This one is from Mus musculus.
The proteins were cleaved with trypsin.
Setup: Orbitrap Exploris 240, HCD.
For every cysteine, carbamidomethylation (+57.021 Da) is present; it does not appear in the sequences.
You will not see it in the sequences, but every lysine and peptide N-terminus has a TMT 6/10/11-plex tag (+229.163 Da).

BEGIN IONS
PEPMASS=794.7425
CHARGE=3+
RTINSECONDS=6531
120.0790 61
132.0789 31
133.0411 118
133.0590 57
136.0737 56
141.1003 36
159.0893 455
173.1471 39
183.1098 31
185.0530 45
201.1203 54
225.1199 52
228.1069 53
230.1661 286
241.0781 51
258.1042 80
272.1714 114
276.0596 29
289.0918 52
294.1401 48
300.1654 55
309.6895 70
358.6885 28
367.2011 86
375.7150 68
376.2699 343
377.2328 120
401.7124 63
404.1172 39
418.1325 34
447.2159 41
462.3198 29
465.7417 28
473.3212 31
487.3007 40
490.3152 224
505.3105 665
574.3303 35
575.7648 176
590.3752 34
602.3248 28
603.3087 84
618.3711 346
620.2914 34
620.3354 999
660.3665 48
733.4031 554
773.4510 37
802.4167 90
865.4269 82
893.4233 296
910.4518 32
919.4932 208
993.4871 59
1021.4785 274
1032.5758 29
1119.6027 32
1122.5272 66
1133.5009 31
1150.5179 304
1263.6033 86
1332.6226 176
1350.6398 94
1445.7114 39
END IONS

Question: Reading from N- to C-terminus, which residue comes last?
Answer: K, that is, lysine.

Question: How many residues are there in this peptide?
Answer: A total of 15 residues.

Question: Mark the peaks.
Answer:
imm. F	120.08
imm. C(cam)	133.04
imm. W	159.09
internal LS-H2O	183.11
internal LS	201.12
tag ion	230.17
internal QE	258.10
internal LW-CO	272.17
internal DC	276.06
internal CQ	289.09
internal LW	300.17
y1+	376.27
b1+	377.23
internal QDC	404.12
internal CQE	418.13
a2+	462.32
y2-H2O+	487.30
b2+	490.32
y2+	505.31
a3+	590.38
y3-H2O+	602.32
y3-NH3+	603.31
b3+	618.37
y3+	620.34
b4+	733.40
a5+	865.43
b5+	893.42
y5+	919.49
a6+	993.49
b6+	1021.48
y6+	1032.58
y7+	1119.60
a7+	1122.53
b7-NH3+	1133.50
b7+	1150.52
b8+	1263.60
b9-H2O+	1332.62
b9+	1350.64
b10-H2O+	1445.71

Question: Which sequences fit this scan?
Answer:
#1 FLQDCQELSLWIN[Deamidated]EK [near certain]

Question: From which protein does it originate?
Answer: Spectrin beta chain, non-erythrocytic 1 (Sptbn1, Q62261), residues 1280 to 1294.

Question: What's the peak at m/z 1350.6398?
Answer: Peak at m/z 1350.6398, assigned b9+: the first 9 residues (FLQDCQELS), charge 1+.